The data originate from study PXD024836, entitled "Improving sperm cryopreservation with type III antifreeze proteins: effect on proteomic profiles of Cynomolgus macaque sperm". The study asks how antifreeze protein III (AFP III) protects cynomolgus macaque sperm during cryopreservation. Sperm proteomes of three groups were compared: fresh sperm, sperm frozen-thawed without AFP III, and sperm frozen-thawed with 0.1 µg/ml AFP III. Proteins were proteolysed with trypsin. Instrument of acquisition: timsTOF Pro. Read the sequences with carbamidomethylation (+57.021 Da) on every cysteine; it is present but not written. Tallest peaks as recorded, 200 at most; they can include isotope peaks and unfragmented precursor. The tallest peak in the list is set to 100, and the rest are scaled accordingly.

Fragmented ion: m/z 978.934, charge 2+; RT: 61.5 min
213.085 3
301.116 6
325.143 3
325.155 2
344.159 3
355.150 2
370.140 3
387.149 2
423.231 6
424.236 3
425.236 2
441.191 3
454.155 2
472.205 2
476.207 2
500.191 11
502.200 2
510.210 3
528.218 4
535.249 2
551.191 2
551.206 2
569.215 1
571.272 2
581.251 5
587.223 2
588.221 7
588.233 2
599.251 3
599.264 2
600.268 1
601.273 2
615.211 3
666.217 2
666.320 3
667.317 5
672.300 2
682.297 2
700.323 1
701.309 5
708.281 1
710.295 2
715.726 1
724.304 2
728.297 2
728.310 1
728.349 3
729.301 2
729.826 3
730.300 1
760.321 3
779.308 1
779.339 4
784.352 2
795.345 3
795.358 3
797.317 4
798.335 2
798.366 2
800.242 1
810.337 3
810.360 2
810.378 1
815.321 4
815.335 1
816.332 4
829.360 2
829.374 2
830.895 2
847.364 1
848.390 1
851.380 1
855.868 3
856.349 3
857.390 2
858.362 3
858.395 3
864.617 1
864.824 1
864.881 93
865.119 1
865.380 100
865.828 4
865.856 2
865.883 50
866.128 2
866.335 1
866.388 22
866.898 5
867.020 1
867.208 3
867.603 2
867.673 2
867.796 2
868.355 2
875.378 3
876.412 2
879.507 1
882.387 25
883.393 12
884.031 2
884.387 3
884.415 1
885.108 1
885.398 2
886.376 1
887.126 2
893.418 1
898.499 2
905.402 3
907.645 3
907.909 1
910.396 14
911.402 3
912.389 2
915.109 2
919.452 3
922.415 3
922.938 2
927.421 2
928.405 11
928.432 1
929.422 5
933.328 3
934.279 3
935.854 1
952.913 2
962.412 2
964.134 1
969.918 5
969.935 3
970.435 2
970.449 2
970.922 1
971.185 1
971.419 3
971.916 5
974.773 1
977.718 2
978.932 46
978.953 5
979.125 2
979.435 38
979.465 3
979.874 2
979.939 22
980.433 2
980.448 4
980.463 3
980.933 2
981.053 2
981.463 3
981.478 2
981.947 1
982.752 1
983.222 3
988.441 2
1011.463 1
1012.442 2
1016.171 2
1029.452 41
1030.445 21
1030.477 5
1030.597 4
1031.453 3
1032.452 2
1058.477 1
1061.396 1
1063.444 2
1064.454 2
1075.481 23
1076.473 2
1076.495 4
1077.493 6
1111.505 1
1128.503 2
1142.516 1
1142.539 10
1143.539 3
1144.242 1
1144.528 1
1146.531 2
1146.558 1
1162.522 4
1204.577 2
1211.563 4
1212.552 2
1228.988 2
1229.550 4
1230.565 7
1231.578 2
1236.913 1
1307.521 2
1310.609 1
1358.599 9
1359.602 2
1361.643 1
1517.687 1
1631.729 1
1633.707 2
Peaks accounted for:
- 213.085: int. PD
- 423.231: y_3
- 424.236: y_3 M+1
- 441.191: b_4
- 500.191: int. PDSAE
- 510.210: b_5-H2O
- 528.218: b_5
- 535.249: y_4-NH3
- 581.251: b_6-H2O
- 587.223: int. PDSAES
- 599.264: b_6
- 666.320: y_5
- 710.295: b_7-H2O
- 728.297: b_7
- 729.301: b_7 M+1
- 730.300: b_7 M+2
- 795.358: y_6
- 797.317: b_8-H2O
- 815.335: b_8
- 855.868: y_15-H2O 2+
- 864.881: y_15 2+
- 865.380: y_15 2+ M+1
- 865.883: y_15 2+ M+2
- 866.388: y_15 2+ M+3
- 882.387: y_7
- 883.393: y_7 M+1
- 910.396: b_9-H2O
- 911.402: b_9-H2O M+1
- 928.405: b_9
- 969.935: precursor-H2O 2+
- 970.435: precursor-H2O 2+ M+1
- 978.932: precursor 2+
- 979.435: precursor 2+ M+1
- 979.939: precursor 2+ M+2
- 980.433: precursor 2+ M+3
- 980.448: precursor 2+ M+3
- 1011.463: y_8-H2O
- 1012.442: y_8-NH3
- 1029.452: y_8
- 1075.481: b_10
- 1142.539: y_9
- 1143.539: y_9 M+1
- 1162.522: b_11
- 1211.563: y_10-H2O
- 1212.552: y_10-NH3
- 1229.550: y_10
- 1358.599: y_11
- 1359.602: y_11 M+1
- 1631.729: y_14
Candidate: DIPDSAESLFSENETFR
Conf.: almost certain
Modified residues: none; Formula: C84H125N21O33; Calculated mass: 1955.8749 Da; Share of listed intensity explained: 63%; Cleavages seen: 12 of 16; Residues whose order the peaks leave open: D1-I2, N13-E14, T15-R17